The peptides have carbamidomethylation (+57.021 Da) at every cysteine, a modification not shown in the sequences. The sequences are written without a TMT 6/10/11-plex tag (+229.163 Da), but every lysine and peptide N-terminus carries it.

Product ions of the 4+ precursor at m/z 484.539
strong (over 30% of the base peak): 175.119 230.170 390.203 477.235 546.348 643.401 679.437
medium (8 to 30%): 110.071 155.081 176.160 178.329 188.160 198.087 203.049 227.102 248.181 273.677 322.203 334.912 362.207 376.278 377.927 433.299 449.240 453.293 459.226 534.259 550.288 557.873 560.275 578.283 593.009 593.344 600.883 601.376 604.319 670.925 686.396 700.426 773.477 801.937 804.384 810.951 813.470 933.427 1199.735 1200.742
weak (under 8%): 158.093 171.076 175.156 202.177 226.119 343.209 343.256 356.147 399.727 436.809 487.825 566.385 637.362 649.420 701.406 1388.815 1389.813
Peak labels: 175.12 [y1 +R] | 334.91 [y4^3 +IKK] | 566.39 [y5^2 +E] | 377.93 [y5^3] | 679.44 [y7^2 +PE] | 453.29 [y7^3] | 773.48 [y9^2 +ST] | 390.20 [b1 +C] | 477.24 [b2 +S] | 578.28 [b3 +T] | 804.38 [b5 +PE] | 933.43 [b6 +E] | 158.09 [y1-NH3] | 436.81 [y3-NH3^2] | 557.87 [y5-NH3^2] | 670.93 [y7-NH3^2] | 459.23 [b2-H2O] | 560.28 [b3-H2O] | 362.21 [a1] | 449.24 [a2] | 550.29 [a3] | 356.15 [PEE internal] | 230.17 [tag ion]
Possible peptides:
1) CSTPEEIKKR (prob. 99%)
Elemental formula: C75[13C]12H150N19[15N]3O24S | Calculated mass: 1934.1228 Da | Intensity explained: 43% | Bond coverage: 6 of 9 | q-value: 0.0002 | Source protein: Destrin (DSTN, P60981) | Location: 23-32 | Taxon: Homo sapiens | Order not shown by the fragments: P4-E5, I7-K9

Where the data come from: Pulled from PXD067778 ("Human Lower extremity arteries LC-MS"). The sample comes from Homo sapiens. The study screens proteins in lower extremity arteries from patients with type 2 diabetes and from non-diabetic controls to find therapeutic targets for diabetic vascular complications. Three diabetic and three control artery samples, obtained at amputation, were labelled with a 6-plex TMT and measured together in repeated injections. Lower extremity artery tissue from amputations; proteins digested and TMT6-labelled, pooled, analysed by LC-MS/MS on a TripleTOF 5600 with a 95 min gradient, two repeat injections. Recorded for this sample: material: lower extremity artery. Proteolysis: trypsin. Instrument: TripleTOF 5600 (fragmentation by HCD).